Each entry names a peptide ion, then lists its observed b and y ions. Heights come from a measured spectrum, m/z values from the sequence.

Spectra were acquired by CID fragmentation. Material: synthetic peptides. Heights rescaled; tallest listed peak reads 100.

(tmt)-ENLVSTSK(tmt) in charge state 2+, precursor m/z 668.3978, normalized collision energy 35
977.583=34 <y7>,
960.520=16 <b7>,
873.488=7 <b6>,
863.540=18 <y6>,
772.440=27 <b5>,
750.456=52 <y5>,
685.408=43 <b4>,
651.387=100 <y4>,
586.340=65 <b3>,
564.355=22 <y3>,
489.295=3 <y7++>,
473.256=55 <b2>,
463.308=18 <y2>,
432.274=1 <y6++>,
376.276=33 <y1>,
359.213=18 <b1>

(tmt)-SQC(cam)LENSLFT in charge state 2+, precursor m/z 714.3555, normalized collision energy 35
1161.577=49 <b8>,
1048.493=10 <b7>,
961.461=4 <b6>,
847.418=8 <b5>,
718.376=2 <b4>,
605.291=4 <b3>,
581.293=100 <y5>,
267.134=16 <y2>

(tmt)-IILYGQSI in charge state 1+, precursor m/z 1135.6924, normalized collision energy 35
1004.598=25 <b7>,
917.566=45 <b6>,
793.445=4 <y7>,
789.507=26 <b5>,
732.486=70 <b4>,
680.361=3 <y6>,
569.422=100 <b3>,
567.277=3 <y5>,
456.338=73 <b2>,
343.254=27 <b1>